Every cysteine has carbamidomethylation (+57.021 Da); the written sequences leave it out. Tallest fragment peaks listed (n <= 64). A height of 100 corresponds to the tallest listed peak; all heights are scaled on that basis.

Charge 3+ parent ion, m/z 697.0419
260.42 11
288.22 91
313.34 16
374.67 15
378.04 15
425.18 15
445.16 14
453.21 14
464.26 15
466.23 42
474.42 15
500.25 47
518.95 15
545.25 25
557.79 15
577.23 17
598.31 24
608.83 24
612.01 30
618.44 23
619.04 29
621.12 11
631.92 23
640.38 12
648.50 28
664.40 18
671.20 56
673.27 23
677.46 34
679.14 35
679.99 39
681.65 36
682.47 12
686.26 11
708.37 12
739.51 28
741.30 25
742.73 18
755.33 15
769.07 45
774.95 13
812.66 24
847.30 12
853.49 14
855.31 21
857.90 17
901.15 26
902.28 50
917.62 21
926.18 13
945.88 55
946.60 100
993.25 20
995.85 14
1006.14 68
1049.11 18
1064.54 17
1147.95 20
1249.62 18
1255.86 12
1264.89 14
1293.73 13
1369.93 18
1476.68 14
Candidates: {"VVGPISGADLHGMLEIPDLR": 0.99}
Modifications: none; Monoisotopic mass: 2088.1038 Da; Intensity explained: 29%; Cleavages seen: 10 of 19; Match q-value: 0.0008; Protein: Desmoglein-1-alpha (Dsg1a, Q61495); Species: Mus musculus
Assigned peaks:
- y2+, 288.22
- y18++, 945.88
- y4+, 500.25
- y14++, 769.07
- b5+, 466.23
- y17+++, 612.01
- b13-H2O++, 608.83
- y15++, 812.66
- y7+, 855.31
- y17++, 917.62
- y19+++ or b8-NH3+, 664.40
- y19++, 995.85
- b15+, 1476.68
- y11+, 1293.73

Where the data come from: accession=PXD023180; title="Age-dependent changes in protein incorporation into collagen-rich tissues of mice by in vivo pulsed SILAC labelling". Sample source (organism): Mus musculus. Sample conditions: treatment: pulsed SILAC heavy lysine diet. The peptides come from proteins digested with trypsin. The experiment used CID for fragmentation. MS2 resolution: low (0.5 m/z tolerance).